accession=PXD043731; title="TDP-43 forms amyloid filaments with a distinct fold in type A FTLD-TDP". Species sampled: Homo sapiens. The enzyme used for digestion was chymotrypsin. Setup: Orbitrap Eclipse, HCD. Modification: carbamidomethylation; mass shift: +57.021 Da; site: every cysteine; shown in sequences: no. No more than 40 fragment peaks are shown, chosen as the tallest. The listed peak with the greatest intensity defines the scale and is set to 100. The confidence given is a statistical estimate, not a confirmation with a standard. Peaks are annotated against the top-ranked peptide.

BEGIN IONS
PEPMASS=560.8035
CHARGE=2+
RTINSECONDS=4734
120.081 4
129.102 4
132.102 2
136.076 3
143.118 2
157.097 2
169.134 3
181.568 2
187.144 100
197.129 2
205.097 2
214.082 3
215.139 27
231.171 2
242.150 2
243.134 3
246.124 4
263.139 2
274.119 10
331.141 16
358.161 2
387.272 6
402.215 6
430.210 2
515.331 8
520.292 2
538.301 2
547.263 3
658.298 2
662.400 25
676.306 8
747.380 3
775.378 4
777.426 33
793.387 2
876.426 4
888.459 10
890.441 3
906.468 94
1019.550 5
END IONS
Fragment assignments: 132.10 -> y1 +L | 231.17 -> y2 +V | 387.27 -> y3 +R | 515.33 -> y4 +Q | 662.40 -> y5 +F | 777.43 -> y6 +D | 906.47 -> y7 +E | 1019.55 -> y8 +L | 215.14 -> b2 +TL | 890.44 -> b7 | 888.46 -> y7-18 | 197.13 -> b2-18 | 187.14 -> a2 | 243.13 -> int. LE | 358.16 -> int. LED | 547.26 -> int. DFQR | 120.08 -> immonium F
First choice: TLEDFQRVL (0.99)
Elemental formula: C50H81N13O16 | Share of listed intensity explained: 79% | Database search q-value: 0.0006 | Protein's organism: Homo sapiens | Precursor neutral mass: 1119.592 Da | Order not fixed by the main ion series: none